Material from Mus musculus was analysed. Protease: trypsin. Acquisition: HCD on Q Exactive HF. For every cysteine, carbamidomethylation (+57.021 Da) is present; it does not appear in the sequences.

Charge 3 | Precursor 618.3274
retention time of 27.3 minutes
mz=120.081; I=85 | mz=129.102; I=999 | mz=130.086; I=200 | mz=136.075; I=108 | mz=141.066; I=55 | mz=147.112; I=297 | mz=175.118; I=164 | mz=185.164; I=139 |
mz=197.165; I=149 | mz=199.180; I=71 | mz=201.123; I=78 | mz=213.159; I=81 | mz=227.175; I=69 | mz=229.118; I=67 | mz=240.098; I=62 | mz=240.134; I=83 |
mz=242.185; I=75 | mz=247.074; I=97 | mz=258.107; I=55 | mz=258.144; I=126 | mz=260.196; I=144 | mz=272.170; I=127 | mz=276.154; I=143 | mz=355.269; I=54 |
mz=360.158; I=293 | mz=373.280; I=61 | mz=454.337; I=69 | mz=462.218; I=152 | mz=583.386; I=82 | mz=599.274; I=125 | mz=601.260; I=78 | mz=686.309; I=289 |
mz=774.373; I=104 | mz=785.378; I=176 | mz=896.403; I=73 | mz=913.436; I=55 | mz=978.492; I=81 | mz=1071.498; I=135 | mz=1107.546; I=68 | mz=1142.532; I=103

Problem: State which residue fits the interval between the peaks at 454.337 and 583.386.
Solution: It works out to 129.049, which fits glutamate (E) (residue mass 129.043).

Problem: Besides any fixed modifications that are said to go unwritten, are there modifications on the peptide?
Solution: Modifications to report: none.

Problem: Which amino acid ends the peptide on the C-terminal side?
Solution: Lysine, written K.

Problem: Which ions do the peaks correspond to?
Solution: 147.11 (y1 +K), 276.15 (y2 +E), 462.22 (y4 +GE), 599.27 (y5 +H), 686.31 (y6 +S), 785.38 (y7 +V), 913.44 (y8 +Q), 1071.50 (y10 +GT), 1142.53 (y11 +A), 242.19 (b2 +KL), 355.27 (b3 +L), 454.34 (b4 +V), 583.39 (b5 +E), 129.10 (y1-H2O), 130.09 (y1-NH3), 258.14 (y2-H2O), 896.40 (y8-NH3)

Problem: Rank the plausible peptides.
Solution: {"KLLVEQAGTQVSHGEEK": "99%"}

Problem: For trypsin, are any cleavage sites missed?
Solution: 1 (after K1).